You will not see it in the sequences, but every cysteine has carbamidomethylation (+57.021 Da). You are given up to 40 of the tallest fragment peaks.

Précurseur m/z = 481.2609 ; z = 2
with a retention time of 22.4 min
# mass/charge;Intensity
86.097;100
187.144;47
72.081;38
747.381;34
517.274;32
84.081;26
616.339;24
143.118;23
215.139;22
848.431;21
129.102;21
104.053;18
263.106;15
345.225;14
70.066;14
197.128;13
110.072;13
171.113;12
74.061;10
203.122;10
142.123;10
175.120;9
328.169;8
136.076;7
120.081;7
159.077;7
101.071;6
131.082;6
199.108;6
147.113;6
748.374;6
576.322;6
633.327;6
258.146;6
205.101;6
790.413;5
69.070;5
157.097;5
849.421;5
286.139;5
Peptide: ITMVGDVAR (almost certain)
Formula: C40H72N12O13S | Precursor error: +1.0 ppm | Share of listed intensity explained: 72% | Cleavages seen: 6 of 8 | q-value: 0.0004 | Taxon: Anaerostipes caccae | Neutral mass: 960.507 Da
Labelled peaks: 175.120 [y1], 345.225 [y3], 517.274 [y5], 616.339 [y6], 747.381 [y7], 848.431 [y8], 215.139 [b2], 197.128 [b2-H2O], 328.169 [b3-H2O], 187.144 [a2], 129.102 [int(VG-CO)], 143.118 [int(VA-CO)], 157.097 [int(VG)], 171.113 [int(VA)], 286.139 [int(DVA)], 72.081 [immonium V], 74.061 [immonium T], 86.097 [immonium L/I], 104.053 [immonium M]

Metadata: The study's record names Anaerostipes caccae and Pseudoramibacter alactolyticus. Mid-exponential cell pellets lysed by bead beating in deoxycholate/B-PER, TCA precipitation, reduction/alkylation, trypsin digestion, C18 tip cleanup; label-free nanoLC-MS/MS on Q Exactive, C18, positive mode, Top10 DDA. Sample details: material: cells; time: mid-exponential phase. Protein digestion was performed with trypsin. Fragment spectra were generated by HCD and measured on Q Exactive.